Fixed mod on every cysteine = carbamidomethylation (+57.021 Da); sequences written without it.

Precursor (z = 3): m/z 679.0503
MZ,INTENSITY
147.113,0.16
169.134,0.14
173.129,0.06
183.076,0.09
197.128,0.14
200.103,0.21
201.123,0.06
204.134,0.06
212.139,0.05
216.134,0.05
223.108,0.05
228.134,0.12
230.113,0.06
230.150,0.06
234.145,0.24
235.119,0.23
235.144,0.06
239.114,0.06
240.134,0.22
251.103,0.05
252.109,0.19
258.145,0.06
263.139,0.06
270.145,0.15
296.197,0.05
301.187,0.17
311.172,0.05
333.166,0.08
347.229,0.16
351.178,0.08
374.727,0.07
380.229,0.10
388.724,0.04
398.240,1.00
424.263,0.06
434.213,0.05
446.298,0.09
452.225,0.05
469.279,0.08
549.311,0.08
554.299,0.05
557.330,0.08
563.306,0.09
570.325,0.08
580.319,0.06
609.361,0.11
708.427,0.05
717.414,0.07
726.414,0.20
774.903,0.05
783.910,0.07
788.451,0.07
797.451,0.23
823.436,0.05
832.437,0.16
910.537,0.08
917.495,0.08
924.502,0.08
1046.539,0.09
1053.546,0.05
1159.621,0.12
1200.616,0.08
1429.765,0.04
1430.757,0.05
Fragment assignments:
147.113	y1
169.134	internal-PV-CO
173.129	internal-VT-CO
197.128	internal-PV
201.123	internal-VT
204.134	y2
212.139	internal-TK-H2O
223.108	internal-SY-CO
228.134	internal-AGV
230.150	internal-TK
235.144	y5++
251.103	internal-SY
252.109	b2
270.145	internal-TAP
296.197	internal-PVV
301.187	y3
333.166	b3-H2O
351.178	b3
380.229	y4-H2O
388.724	b7++
398.240	y4
434.213	b4-H2O
452.225	b4
469.279	y5
554.299	b10-H2O++
563.306	b10++
570.325	y6
580.319	b5
726.414	y8
797.451	y9
910.537	y10
Match: HNVTKPVVSYIAGVTAPPGK (99%)
Molecular formula: C93H151N25O26 | Theoretical neutral mass: 2034.1262 Da | Mass error: +1.4 ppm | Backbone bonds with an ion: 14 of 19 | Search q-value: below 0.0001 | Protein: Succinate--CoA ligase [ADP-forming] subunit alpha (sucD, B6EHV7) | Taxon: Aliivibrio salmonicida
Another precursor seems to contribute: GSINPHTKFESEVYVLSK (3+, m/z 679.02): y2 234.145, b3 258.145, y3 347.229, y4 446.298, y5 609.361, y6 708.427, y8 924.502, y9 1053.546, y10 1200.616, y12 1429.765

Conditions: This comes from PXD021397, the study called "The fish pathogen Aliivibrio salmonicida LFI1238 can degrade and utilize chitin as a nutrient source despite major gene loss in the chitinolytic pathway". organism=Aliivibrio salmonicida LFI1238. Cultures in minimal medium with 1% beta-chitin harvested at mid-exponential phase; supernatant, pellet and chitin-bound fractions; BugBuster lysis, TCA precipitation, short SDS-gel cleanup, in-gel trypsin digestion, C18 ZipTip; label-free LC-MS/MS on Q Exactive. Sample conditions: strain: LFI1238; medium: minimal medium with 1% beta-chitin as sole carbon source; time: mid-exponential phase. Digestion: trypsin. Which instrument and fragmentation? Q Exactive and HCD.